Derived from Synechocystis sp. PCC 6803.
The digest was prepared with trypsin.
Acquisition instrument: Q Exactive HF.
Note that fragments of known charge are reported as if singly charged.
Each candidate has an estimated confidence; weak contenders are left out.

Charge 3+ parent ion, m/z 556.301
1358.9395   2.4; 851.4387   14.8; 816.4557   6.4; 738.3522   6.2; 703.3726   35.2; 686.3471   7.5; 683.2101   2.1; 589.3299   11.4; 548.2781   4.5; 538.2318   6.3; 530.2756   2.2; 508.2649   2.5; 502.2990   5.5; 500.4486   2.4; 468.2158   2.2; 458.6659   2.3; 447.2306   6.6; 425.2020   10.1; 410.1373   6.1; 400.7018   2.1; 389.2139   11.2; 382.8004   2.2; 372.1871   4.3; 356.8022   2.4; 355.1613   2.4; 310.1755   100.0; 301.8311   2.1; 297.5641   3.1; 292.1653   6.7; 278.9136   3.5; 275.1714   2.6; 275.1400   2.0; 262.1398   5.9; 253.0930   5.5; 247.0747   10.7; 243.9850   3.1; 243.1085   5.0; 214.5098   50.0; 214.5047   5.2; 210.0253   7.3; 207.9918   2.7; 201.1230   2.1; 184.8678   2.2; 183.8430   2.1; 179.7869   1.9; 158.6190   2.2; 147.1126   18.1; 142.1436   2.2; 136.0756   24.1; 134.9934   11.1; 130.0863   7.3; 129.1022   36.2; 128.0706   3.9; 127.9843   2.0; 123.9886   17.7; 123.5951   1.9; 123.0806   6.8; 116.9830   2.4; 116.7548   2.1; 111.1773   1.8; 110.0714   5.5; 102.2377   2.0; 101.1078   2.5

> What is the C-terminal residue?
Lysine, symbol K.

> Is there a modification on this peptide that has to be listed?
Negative.

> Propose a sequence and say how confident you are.
KHNQTELINSINQK [firm]

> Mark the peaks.
129.1022,y1-H2O
703.3726,y6
147.1126,y1
851.4387,b7
589.3299,y5
389.2139,y3
686.3471,y6-NH3
130.0863,y1-NH3
816.4557,y7
738.3522,b6
502.2990,y4
110.0714,Imm-H
372.1871,y3-NH3
275.1714,y2
508.2649,b4
101.1078,a1

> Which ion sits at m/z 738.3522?
The ion b6 accounts for m/z 738.3522: the first 6 residues (KHNQTE), charge 1+.

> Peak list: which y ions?
y1, y2, y3, y4, y5, y6 and y7.

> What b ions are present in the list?
b4, b6 and b7.